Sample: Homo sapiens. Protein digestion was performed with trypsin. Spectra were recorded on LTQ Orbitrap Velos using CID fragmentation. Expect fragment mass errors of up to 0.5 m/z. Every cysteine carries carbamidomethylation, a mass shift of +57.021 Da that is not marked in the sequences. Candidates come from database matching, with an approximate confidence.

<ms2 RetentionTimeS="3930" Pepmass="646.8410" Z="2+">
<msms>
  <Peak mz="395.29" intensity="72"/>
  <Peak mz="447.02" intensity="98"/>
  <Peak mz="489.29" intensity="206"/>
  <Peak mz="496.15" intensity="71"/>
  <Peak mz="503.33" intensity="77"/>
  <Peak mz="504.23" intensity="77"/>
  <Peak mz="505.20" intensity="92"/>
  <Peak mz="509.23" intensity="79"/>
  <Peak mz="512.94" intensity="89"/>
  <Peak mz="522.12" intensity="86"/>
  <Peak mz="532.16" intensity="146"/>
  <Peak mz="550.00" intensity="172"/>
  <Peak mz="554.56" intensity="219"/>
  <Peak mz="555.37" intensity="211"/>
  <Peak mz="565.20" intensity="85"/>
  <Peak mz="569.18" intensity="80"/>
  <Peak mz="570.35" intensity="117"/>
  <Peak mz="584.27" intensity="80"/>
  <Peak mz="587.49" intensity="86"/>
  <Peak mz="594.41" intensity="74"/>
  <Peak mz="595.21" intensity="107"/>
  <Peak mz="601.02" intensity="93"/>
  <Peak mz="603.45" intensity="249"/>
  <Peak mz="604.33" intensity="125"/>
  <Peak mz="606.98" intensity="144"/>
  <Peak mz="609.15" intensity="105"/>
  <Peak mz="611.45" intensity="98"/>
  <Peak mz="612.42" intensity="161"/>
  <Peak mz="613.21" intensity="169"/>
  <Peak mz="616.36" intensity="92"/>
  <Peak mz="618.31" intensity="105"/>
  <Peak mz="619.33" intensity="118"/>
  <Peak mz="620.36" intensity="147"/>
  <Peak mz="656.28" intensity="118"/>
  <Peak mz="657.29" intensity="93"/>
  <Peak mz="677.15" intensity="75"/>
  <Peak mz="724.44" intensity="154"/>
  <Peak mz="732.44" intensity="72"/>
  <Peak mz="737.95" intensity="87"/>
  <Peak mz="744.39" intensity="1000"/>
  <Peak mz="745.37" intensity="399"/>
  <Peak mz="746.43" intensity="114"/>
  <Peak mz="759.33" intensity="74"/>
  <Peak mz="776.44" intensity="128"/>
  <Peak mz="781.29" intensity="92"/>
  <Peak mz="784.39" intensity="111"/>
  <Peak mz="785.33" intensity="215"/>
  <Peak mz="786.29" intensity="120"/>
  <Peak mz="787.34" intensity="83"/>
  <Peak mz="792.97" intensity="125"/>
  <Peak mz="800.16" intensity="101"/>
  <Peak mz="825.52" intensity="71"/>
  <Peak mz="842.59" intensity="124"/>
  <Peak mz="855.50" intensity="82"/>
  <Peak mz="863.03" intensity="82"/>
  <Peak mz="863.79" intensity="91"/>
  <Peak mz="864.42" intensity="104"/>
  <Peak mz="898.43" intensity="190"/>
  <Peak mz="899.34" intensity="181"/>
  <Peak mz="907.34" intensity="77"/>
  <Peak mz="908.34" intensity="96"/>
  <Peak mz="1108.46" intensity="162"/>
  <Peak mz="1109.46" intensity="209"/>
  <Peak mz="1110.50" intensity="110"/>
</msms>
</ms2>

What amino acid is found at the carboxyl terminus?
R = arginine.

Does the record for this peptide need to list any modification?
Yes - a heavy SILAC label on R12.

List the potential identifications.
* SPPLLESPDATR[Label:13C(6)15N(4)]: 0.99

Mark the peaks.
b4 (395.29), y5 (569.18), y11-H2O(2+) (594.41), y11(2+) (603.45), b6-H2O (619.33), y6 (656.28), b7 (724.44), y7 (785.33), y7 M+1 (786.29), y8 (898.43), y10 or b11 (1108.46)

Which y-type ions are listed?
y5, y6, y7, y8 and y11.

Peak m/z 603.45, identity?
Ion: y11(2+). m/z: 603.45. Corresponds to the last 11 residues (PPLLESPDATR), charge 2+.

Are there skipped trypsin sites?
It has none.